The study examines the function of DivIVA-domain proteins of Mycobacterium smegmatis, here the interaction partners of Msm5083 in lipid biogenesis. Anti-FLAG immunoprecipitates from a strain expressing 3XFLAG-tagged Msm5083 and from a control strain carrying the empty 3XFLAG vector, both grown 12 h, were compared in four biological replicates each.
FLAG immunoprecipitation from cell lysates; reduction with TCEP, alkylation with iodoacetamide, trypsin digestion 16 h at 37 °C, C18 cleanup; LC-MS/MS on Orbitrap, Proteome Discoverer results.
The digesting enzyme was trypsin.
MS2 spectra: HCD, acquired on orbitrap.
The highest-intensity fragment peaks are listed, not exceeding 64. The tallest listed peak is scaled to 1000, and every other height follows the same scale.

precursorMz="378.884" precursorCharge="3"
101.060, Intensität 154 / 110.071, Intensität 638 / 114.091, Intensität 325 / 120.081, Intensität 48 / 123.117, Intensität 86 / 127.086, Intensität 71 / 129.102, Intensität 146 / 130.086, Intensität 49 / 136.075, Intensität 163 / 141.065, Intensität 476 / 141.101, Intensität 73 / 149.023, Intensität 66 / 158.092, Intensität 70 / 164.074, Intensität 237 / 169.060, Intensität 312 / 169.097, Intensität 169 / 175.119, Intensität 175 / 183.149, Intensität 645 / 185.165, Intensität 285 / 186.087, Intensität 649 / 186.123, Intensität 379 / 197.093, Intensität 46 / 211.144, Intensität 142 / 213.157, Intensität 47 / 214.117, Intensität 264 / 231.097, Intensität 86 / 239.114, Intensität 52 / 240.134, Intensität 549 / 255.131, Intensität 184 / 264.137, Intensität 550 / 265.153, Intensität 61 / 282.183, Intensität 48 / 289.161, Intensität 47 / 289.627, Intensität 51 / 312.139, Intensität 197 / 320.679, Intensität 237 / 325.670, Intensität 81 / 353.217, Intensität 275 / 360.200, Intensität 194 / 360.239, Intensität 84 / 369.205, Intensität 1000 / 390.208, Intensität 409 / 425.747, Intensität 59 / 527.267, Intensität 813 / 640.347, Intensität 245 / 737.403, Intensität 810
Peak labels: y(1) (175.119), y(2) (289.161), y(3) (390.208), y(4) (527.267), y(4)^2 (264.137), y(5) (640.347), y(5)^2 (320.679), y(6) (737.403), y(6)^2 (369.205), y(7)^2 (425.747), b(2) (186.087), y(4)-H2O^2 (255.131), y(6)-H2O^2 (360.200), b(2)-NH3 (169.060), a(2) (158.092), int. IP-CO (183.149), int. VI-CO (185.165), int. NV-CO (186.123), int. IP (211.144), int. VI (213.157), int. NV (214.117), int. HT (239.114), H immonium (110.071)
Best candidate: ANVIPLHTNR
Match probability: 99%
Not ruled out: none close
Mods: none; Elemental formula: C49H83N17O14; Calculated monoisotopic mass: 1133.6305 Da; Explained intensity: 70%; Cleavages seen: 8 of 9; Order not fixed by the main ion series: A1-N2